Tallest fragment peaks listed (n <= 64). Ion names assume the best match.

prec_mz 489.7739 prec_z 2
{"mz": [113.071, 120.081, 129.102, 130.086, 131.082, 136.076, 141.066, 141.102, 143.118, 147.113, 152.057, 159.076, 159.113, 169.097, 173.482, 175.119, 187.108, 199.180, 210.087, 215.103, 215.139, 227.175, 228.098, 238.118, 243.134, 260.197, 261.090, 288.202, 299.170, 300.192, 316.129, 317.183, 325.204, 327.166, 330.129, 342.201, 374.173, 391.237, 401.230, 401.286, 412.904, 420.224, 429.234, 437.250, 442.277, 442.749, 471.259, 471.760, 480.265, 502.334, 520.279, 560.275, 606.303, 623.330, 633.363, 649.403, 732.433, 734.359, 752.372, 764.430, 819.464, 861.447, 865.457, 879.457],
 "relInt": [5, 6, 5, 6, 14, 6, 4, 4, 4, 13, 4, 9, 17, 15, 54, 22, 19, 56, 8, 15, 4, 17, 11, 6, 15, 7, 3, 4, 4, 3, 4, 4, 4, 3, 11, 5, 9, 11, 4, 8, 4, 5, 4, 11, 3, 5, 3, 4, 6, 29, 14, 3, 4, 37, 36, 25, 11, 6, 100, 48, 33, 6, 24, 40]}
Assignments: 136.076 (imm(Y)); 175.119 (y1); 199.180 (a2); 227.175 (b2); 420.224 (y3-NH3); 437.250 (y3); 606.303 (y4-NH3); 623.330 (y4); 734.359 (y5-H2O); 752.372 (y5); 865.457 (y6)
First choice: IIEWYVR
Est. probability: 0.95
Modifications: none
Theoretical neutral mass: 977.5335 Da
Precursor error: -0.2 ppm
Matched intensity: 32%
Bonds covered: 5 of 6
Source protein: Glutathione S-transferase (CHLRE_15g636750v5, A0A2K3CWI2)
Location: 13-19
Species: Chlamydomonas reinhardtii
Stretches of unproven order: Y5-V6
Apparently also in the isolation window: GTSVLEMIK, 2+, precursor 489.27. Ions: 147.113 (y1); 159.076 (b2); 260.197 (y2); 391.237 (y3); 520.279 (y4); 633.363 (y5); 732.433 (y6); 819.464 (y7)

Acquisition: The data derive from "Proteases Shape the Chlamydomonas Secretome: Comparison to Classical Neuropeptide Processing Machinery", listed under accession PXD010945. Species sampled: Chlamydomonas reinhardtii. The sample: material: soluble secretome of mating gametes; extract: SDS-PAGE gel slice, tryptic digest. For digestion, trypsin was used. The mass spectrometer used was Orbitrap Fusion, with HCD as the fragmentation method.